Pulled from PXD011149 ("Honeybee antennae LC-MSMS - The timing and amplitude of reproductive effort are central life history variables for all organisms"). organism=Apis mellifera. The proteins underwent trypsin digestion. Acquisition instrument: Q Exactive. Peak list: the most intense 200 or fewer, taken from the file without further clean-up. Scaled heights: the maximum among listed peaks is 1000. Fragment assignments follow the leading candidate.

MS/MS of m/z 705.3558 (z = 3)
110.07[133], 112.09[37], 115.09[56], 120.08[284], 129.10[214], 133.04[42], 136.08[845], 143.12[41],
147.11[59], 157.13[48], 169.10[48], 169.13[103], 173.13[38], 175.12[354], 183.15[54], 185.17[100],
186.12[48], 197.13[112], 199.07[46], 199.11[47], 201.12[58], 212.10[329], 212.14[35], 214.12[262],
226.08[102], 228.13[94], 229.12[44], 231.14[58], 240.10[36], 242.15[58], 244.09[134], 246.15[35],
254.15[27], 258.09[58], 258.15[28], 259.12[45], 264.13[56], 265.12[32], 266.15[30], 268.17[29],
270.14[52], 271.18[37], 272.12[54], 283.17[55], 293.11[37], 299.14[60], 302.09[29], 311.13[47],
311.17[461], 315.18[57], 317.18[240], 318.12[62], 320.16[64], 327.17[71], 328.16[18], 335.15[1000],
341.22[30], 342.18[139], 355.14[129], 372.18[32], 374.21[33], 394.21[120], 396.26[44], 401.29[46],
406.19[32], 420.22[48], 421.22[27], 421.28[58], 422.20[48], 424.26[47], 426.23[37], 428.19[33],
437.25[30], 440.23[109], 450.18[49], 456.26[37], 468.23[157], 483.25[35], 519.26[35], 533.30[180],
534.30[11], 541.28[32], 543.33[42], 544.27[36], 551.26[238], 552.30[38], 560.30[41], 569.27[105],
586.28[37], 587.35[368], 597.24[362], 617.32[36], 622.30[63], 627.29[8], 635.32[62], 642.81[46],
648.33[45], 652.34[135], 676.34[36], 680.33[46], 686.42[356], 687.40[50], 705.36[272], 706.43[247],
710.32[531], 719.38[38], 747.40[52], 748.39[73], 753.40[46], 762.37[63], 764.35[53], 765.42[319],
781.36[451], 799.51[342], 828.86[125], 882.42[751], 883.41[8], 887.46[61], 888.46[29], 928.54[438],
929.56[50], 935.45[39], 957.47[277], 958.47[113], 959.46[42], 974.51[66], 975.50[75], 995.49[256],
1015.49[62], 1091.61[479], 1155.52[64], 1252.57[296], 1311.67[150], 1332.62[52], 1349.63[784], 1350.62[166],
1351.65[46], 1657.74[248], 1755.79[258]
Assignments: 175.12 [y1 +R], 335.15 [y2 +C[Carbamidomethyl]], 450.18 [y3 +D], 597.24 [y4 +F], 710.32 [y5 +I], 781.36 [y6 +A], 882.42 [y7 +T], 995.49 [y8 +L], 1155.52 [y9 +C[Carbamidomethyl]], 1252.57 [y10 +P], 1349.63 [y11 +P], 214.12 [b3 +GGV], 342.18 [b4 +Q], 652.34 [b7 +PNV], 765.42 [b8 +I], 318.12 [y2-NH3], 764.35 [y6-NH3], 569.27 [y9-H2O^2+], 1332.62 [y11-NH3], 422.20 [b5-NH3], 635.32 [b7-NH3], 747.40 [b8-H2O], 748.39 [b8-NH3], 186.12 [a3], 705.36 [parent^3+], 212.10 [internal PN], 228.13 [internal VQ], 258.09 [internal PC[Carbamidomethyl]], 311.17 [internal PNV], 355.14 [internal PPC[Carbamidomethyl]], 424.26 [internal PNVI], 468.23 [internal IPPC[Carbamidomethyl]], 112.09 [imm(R-NH3)], 120.08 [imm(F)], 133.04 [imm(C(cam))]
Proposed peptide: GGVQPNVIPPC[Carbamidomethyl]LTAIFDC[Carbamidomethyl]R - 99%
Formula: C92H148N26O27S2; Explained intensity: 46%; Bonds covered: 14 of 18; Source protein: N-acyl-aliphatic-L-amino acid amidohydrolase (408969, A0A7M7TEU7); Location: 258-276; Species: Apis mellifera